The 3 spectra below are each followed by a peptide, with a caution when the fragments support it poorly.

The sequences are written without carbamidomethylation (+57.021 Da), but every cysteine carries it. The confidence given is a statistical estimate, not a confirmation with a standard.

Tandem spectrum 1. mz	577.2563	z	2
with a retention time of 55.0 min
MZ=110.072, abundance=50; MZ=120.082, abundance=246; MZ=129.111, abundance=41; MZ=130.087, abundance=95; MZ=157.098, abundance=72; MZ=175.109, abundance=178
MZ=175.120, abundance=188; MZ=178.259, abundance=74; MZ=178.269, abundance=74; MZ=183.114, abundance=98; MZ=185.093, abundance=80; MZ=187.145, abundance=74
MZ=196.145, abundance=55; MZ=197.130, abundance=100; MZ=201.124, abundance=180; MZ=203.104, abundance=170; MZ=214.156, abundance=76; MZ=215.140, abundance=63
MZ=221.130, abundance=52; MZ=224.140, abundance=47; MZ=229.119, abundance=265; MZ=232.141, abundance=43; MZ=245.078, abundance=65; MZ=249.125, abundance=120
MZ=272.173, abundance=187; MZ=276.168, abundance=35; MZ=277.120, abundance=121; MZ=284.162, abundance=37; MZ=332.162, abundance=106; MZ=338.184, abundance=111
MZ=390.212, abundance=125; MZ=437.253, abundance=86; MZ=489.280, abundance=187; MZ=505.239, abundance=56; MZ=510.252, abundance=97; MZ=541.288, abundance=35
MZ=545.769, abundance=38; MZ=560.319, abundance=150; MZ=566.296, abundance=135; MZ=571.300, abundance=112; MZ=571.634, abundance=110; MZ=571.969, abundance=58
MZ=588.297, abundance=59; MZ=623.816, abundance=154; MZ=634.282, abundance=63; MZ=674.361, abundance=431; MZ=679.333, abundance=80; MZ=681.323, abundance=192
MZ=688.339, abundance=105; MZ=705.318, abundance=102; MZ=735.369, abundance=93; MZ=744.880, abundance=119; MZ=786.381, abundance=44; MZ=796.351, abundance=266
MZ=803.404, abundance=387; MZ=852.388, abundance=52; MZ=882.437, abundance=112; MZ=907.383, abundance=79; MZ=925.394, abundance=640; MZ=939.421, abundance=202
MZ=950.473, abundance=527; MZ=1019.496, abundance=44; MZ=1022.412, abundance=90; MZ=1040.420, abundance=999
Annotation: 175.120: y1 +R, 338.184: y2 +Y, 437.253: y3 +V, 566.296: y4 +E, 681.323: y5 +D, 796.351: y6 +D, 925.394: y7 +E, 1040.420: y8 +D, 229.119: b2 +ID, 332.162: y5-H2O^2, 907.383: y7-H2O, 1022.412: y8-H2O, 201.124: a2
Top candidate: IDEDDEVYR
ID confidence: 50%
Also possible: LDEDDEVYR [50%]
Leucine and isoleucine cannot be told apart here.
Looks chimeric with: TTFENAVNTR (2+), giving 203.104: b2, 276.168: y2, 390.212: y3, 489.280: y4, 560.319: y5, 674.361: y6, 803.404: y7, 950.473: y8

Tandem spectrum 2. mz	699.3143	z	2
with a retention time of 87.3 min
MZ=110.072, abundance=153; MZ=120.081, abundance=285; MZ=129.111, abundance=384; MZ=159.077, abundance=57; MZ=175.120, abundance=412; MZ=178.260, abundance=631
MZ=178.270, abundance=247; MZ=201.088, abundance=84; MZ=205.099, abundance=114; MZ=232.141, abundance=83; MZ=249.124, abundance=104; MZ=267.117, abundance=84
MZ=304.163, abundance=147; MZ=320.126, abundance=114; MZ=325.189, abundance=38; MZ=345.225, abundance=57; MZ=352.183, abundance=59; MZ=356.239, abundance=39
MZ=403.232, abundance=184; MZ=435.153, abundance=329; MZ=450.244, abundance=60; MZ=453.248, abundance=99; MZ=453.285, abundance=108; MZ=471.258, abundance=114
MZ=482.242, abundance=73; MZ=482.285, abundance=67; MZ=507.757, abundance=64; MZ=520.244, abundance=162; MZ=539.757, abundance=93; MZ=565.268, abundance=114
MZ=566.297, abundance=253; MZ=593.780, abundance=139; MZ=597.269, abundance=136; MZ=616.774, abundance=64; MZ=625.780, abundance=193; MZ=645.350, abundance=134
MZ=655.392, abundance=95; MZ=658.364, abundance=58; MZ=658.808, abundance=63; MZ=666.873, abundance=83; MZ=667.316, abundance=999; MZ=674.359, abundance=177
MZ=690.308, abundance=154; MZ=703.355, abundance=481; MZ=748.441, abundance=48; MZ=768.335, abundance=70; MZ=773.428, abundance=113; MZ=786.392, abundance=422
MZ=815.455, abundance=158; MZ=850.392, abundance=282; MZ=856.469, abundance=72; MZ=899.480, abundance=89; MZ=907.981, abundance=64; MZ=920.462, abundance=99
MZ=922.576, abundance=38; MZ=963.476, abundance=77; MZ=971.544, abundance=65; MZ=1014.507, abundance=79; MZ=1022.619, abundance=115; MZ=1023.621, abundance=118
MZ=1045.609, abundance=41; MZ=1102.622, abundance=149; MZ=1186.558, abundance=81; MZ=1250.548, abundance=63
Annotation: 175.120: y1 +R, 304.163: y2 +E, 403.232: y3 +V, 566.297: y4 +Y, 703.355: y5 +H, 352.183: y5^2, 850.392: y6 +M[+15.9949], 963.476: y7 +I, 482.242: y7^2, 539.757: y8^2 +D, 597.269: y9^2 +D, 1250.548: y10 +G, 625.780: y10^2, 205.099: b2 +FG, 320.126: b3 +D, 435.153: b4 +D, 786.392: y6-CH4SO, 899.480: y7-CH4SO, 450.244: y7-CH4SO^2, 1014.507: y8-CH4SO, 507.757: y8-CH4SO^2, 565.268: y9-CH4SO^2, 1186.558: y10-CH4SO, 593.780: y10-CH4SO^2, 616.774: y10-H2O^2, 768.335: b7-CH4SO, 667.316: prec-CH4SO^2, 690.308: prec-H2O^2, 110.072: imm H, 120.081: imm F
Top candidate: FGDDIM[+15.9949]HYVER
ID confidence: 99%
Also possible: none close
Protein: Protein translocase subunit SecA (secA, Q2K3R7)
Order not fixed by the main ion series: none

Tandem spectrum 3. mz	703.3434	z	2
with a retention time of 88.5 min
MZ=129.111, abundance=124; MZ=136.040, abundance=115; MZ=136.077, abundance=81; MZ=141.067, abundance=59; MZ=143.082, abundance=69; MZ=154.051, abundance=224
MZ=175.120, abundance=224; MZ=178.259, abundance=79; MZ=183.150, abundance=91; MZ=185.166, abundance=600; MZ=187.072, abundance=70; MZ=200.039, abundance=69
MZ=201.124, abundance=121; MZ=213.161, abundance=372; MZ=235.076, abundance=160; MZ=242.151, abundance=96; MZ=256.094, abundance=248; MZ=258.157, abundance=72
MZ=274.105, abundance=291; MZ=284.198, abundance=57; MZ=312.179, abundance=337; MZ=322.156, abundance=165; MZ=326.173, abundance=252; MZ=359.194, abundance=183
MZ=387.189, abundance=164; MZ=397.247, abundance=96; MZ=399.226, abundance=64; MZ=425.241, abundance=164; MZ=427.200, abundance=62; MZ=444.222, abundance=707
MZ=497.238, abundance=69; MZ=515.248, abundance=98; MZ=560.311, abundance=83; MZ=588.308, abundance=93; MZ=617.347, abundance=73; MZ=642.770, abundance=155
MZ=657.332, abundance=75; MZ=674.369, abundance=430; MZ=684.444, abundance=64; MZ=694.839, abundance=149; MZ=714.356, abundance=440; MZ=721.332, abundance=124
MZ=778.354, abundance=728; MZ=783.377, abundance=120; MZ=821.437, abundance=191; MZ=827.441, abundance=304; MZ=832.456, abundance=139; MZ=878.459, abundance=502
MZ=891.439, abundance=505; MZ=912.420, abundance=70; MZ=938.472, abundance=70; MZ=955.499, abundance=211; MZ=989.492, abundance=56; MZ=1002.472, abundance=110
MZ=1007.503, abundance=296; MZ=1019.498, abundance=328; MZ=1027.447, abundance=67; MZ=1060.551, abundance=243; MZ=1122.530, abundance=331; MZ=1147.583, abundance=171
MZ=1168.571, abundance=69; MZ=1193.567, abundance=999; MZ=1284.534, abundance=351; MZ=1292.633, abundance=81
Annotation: 175.120: y1 +R, 322.156: y2 +M[+15.9949], 721.332: y6, 778.354: y7 +G, 891.439: y8 +L, 1019.498: y9 +Q, 274.105: b3 +GTD, 387.189: b4 +I, 515.248: b5 +Q, 258.157: y2-CH4SO, 657.332: y6-CH4SO, 714.356: y7-CH4SO, 827.441: y8-CH4SO, 955.499: y9-CH4SO, 1002.472: y9-NH3, 141.067: b2-H2O, 256.094: b3-H2O, 497.238: b5-H2O, 359.194: a4
Top candidate: GTDIQLGGNLDM[+15.9949]R
ID confidence: 99%
Also possible: none close
Protein: Protein translocase subunit SecA (secA, Q2K3R7)
Order not fixed by the main ion series: G1-D3, G8-D11

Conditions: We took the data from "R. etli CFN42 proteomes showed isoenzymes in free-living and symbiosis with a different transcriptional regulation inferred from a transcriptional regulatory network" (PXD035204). Sample origin: Rhizobium etli CFN 42. Sample conditions: strain: CFN42; material: bacteroids from root nodules; setting: symbiosis with Phaseolus vulgaris; time: 18 days post-inoculation. The protease used was trypsin. MS instrument: LTQ | fragmentation: HCD.